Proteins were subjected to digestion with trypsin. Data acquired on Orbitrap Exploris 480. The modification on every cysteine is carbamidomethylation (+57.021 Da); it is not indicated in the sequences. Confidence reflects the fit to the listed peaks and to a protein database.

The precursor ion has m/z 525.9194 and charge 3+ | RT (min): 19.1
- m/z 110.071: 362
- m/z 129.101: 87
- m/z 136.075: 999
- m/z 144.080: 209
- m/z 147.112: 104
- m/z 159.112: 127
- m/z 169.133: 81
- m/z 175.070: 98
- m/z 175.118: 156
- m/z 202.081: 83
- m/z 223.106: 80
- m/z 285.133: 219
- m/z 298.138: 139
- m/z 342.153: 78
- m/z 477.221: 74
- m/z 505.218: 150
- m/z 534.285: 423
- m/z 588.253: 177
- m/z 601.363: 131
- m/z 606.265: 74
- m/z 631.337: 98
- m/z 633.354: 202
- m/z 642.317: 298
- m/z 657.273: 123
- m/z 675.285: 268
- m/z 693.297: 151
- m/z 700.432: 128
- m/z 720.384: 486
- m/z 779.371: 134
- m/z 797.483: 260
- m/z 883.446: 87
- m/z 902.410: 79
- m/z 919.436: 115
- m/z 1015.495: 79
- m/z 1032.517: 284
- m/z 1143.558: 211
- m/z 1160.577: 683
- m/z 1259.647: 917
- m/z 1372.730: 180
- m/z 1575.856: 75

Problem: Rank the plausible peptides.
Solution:
#1 HFGYTSYSVSNSVK | 99%

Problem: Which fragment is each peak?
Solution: y1 +K = 147.11 | y5 = 534.29 | y6 +V = 633.35 | y7 +S = 720.38 | y8 +Y = 883.45 | b2 +HF = 285.13 | b3 +G = 342.15 | b4 +Y = 505.22 | b5 +T = 606.27 | b6 +S = 693.30 | y1-H2O = 129.10 | b5-H2O = 588.25 | b6-H2O = 675.29 | b12-NH3^2 = 657.27 | a4 = 477.22 | int. SN = 202.08 | imm H = 110.07 | imm Y = 136.08
Likely co-fragmented peptide: RLEAGDHPVELLAR, charge 3, m/z 525.96; its peaks: y1 = 175.12 | y5 = 601.36 | b6 = 642.32 | y6 = 700.43 | b7 = 779.37 | y7 = 797.48